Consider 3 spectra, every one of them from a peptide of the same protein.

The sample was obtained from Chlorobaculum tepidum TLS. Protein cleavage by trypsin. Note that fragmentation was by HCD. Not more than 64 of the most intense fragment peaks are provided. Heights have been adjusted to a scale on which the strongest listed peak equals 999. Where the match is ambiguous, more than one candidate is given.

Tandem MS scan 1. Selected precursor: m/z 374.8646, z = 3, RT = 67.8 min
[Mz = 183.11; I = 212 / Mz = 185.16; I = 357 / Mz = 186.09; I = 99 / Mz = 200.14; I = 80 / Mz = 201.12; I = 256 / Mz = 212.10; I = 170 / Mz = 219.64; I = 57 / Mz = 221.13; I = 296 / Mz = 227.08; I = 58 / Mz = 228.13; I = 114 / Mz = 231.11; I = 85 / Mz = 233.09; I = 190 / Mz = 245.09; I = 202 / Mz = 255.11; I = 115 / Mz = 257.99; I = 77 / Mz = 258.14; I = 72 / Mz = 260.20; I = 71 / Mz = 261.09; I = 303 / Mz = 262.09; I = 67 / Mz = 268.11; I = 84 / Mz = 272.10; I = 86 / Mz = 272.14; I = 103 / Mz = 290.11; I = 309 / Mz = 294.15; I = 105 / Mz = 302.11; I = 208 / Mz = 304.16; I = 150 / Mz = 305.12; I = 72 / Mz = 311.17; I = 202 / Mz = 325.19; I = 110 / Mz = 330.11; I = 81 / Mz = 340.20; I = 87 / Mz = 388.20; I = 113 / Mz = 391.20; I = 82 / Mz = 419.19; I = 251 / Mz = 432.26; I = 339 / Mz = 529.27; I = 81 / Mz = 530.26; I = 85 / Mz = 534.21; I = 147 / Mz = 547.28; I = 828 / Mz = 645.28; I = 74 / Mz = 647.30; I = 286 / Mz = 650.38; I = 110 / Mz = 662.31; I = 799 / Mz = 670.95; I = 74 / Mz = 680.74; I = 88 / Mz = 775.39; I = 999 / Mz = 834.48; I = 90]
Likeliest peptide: FTVLDDREK
Confidence in the match: 99%
Fragment matches:
m/z 432.26: y3
m/z 547.28: y4
m/z 662.31: y5
m/z 775.39: y6
m/z 388.20: y6^2
m/z 258.14: y2-18
m/z 529.27: y4-18
m/z 530.26: y4-17
m/z 231.11: b2-18
m/z 221.13: a2
m/z 183.11: int. TV-18
m/z 201.12: int. TV
m/z 272.14: int. DR

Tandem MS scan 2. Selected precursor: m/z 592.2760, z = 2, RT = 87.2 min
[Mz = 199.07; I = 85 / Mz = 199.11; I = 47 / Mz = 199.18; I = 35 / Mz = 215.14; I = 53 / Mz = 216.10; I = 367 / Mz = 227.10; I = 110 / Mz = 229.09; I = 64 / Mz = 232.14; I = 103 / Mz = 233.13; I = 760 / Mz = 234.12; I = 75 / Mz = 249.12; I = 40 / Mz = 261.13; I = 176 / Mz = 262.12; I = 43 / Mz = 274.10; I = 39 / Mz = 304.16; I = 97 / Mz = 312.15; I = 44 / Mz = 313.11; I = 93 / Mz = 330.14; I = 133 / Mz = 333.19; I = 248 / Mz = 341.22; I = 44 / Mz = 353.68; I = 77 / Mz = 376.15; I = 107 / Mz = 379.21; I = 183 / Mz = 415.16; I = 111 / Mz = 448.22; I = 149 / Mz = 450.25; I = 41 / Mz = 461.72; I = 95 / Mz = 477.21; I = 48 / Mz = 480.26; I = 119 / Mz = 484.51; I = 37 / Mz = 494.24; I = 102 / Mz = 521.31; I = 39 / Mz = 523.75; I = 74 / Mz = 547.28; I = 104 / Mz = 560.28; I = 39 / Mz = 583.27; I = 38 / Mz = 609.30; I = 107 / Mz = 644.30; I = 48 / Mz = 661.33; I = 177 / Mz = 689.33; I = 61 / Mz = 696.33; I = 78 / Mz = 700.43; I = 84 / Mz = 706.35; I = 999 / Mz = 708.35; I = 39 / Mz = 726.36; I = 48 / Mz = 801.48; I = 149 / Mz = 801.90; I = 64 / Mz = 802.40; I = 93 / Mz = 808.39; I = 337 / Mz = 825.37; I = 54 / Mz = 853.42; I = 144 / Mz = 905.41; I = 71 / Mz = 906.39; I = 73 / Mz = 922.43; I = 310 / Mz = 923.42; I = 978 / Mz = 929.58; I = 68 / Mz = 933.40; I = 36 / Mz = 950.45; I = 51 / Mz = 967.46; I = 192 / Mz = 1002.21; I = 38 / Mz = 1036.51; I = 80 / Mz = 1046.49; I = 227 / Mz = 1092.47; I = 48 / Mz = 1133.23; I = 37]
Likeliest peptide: M(+15.99)IDFNVDSAR
Confidence in the match: 99%
Fragment matches:
m/z 333.19: y3
m/z 448.22: y4
m/z 547.28: y5
m/z 661.33: y6
m/z 808.39: y7
m/z 923.42: y8
m/z 1036.51: y9
m/z 261.13: b2
m/z 376.15: b3
m/z 644.30: y6-17
m/z 905.41: y8-18
m/z 906.39: y8-17
m/z 312.15: b3-64
m/z 233.13: a2
m/z 560.28: precursor-64^2
m/z 583.27: precursor-18^2
m/z 274.10: int. DSA
Probable co-eluting peptide: TNNFPEFTGR/2 at m/z 591.78, with b2 216.10, y2 232.14, b3 330.14, b4 477.21, y4 480.26, y5 609.30, y6 706.35, y7 853.42, y8 967.46

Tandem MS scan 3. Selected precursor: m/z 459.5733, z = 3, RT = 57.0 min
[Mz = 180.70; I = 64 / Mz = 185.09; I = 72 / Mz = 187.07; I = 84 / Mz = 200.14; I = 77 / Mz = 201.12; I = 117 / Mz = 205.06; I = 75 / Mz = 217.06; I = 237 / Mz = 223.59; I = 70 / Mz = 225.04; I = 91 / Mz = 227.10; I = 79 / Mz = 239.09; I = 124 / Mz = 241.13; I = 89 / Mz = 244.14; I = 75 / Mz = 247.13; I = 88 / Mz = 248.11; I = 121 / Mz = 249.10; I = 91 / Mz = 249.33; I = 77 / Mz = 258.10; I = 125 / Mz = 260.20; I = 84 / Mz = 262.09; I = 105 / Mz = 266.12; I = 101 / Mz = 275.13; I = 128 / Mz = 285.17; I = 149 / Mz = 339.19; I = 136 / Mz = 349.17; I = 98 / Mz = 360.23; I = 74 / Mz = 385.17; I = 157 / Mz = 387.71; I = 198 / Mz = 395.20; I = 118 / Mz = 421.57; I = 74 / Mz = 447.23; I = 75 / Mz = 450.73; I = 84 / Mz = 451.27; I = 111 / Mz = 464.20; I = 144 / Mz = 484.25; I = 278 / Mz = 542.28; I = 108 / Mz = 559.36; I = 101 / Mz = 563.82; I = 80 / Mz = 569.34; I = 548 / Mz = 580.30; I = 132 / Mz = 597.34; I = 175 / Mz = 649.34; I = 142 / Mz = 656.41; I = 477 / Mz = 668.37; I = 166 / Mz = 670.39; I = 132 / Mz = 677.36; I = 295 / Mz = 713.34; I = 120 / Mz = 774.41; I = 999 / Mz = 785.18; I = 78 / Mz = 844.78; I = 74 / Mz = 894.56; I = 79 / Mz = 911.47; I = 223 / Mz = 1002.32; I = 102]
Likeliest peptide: TVQHHPPEIYR
Confidence in the match: 99%
Fragment matches:
m/z 451.27: y3
m/z 677.36: y5
m/z 339.19: y5^2
m/z 774.41: y6
m/z 387.71: y6^2
m/z 911.47: y7
m/z 201.12: b2
m/z 447.23: y7-18^2
Probable co-eluting peptide: TRPELAM(+15.99)VDSDK/3 at m/z 459.89, with y3 349.17, y4 464.20, b4 484.25, b5 597.34, b6 668.37

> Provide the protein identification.
Nitroreductase family protein (CT1150, Q8KDA4).

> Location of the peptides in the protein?
MIDFNVDSAR (1-10), FTVLDDREK (126-134), TVQHHPPEIYR (263-273).

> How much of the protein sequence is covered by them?
The covered part amounts to 30 of 275 residues (11%).